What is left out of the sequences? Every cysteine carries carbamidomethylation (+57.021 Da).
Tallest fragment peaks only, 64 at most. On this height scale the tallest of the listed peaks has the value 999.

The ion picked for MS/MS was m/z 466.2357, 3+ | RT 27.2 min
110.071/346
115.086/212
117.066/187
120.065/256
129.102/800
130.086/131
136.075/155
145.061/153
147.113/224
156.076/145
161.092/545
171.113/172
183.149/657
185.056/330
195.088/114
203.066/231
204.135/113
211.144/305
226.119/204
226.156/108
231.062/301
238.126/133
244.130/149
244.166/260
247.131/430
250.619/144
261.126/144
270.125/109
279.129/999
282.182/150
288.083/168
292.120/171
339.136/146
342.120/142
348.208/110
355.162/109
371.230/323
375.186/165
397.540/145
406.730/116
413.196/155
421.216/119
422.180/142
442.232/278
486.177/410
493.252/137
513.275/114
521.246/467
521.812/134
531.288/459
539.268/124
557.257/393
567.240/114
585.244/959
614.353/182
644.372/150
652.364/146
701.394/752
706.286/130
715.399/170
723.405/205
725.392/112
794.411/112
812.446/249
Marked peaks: 161.092 y2 +AA | 371.230 y4 +PI | 614.353 y6 +DK | 715.399 y7 +T | 812.446 y8 +P | 406.730 y8^2 | 145.061 b2 +GS | 486.177 b5 +GHM[Oxidation] | 585.244 b6 +V | 422.180 b5-64 | 521.246 b6-64 | 567.240 b6-18 | 117.066 a2 | 282.182 internal PIA | 342.120 internal GHM[Oxidation] | 442.232 internal PTDK | 652.364 internal PTDKPI | 110.071 imm(H)
ID: GSGHM[Oxidation]VPTDKPIAA
Assignment confidence: 0.99
Mods: oxidation on M5; Elemental formula: C59H97N17O20S; Theoretical neutral mass: 1395.6816 Da; Intensity explained: 32%; Bonds covered: 7 of 13; From protein: Carboxypeptidase (ctsa, Q6PHJ3); Location: 445-458; Protein's organism: Danio rerio; Peptide ends: one end was not made by the enzyme

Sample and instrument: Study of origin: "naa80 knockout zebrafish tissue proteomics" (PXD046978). The sample under study is from Danio rerio. The sample: material: gut; genotype: wild type. The protease here was trypsin. Fragmentation by HCD; spectra measured on Orbitrap Exploris 480.